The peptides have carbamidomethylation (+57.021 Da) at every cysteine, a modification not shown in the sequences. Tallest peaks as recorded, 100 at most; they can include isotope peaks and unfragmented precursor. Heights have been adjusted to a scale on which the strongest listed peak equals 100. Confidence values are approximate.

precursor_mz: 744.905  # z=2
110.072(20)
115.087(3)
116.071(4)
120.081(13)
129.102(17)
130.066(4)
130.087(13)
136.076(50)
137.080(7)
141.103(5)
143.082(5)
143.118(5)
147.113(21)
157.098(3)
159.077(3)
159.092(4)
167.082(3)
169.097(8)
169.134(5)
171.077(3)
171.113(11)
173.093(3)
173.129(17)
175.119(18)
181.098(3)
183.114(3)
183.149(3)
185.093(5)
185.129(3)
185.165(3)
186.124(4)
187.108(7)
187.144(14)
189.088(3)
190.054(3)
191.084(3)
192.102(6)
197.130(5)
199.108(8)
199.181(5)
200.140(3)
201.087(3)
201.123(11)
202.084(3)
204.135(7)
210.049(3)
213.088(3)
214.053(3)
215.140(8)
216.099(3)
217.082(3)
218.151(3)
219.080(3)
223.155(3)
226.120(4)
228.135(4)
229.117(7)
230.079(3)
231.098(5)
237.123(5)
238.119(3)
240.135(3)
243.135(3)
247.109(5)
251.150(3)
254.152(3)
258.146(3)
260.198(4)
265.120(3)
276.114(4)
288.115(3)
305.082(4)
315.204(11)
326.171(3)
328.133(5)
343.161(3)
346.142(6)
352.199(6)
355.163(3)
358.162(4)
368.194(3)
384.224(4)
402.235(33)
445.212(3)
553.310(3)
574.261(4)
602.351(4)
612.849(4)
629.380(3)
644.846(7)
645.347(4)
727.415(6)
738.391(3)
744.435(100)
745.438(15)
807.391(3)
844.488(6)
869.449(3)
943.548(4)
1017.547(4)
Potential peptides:
* SLPTM[Oxidation]VEITVPTGK: 0.99
Modifications: oxidation on M5; Formula: C65H113N15O22S; Bonds covered: 6 of 13; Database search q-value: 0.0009; Protein's organism: Caenorhabditis elegans
Peak assignments: [(129.102, "y1-H2O"), (130.087, "y1-NH3"), (147.113, "y1"), (173.129, "a2"), (183.114, "b2-H2O"), (186.124, "y2-H2O"), (187.108, "y2-NH3"), (201.123, "b2"), (204.135, "y2"), (328.133, "internal PTM[Oxidation]-H2O"), (346.142, "internal PTM[Oxidation]"), (384.224, "y4-H2O"), (402.235, "y4"), (445.212, "internal PTM[Oxidation]V"), (602.351, "y6"), (612.849, "y12-CH4SO²⁺"), (644.846, "y12²⁺"), (645.347, "y12²⁺ iso1"), (869.449, "b8-H2O"), (943.548, "y9")]

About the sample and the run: Species in the dataset: Caenorhabditis elegans and Homo sapiens. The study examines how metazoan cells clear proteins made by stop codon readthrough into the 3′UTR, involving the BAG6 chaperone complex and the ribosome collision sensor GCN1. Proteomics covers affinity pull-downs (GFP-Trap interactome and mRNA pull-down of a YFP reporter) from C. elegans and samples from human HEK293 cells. For digestion, trypsin was used. Spectra were recorded on Q Exactive HF using HCD fragmentation.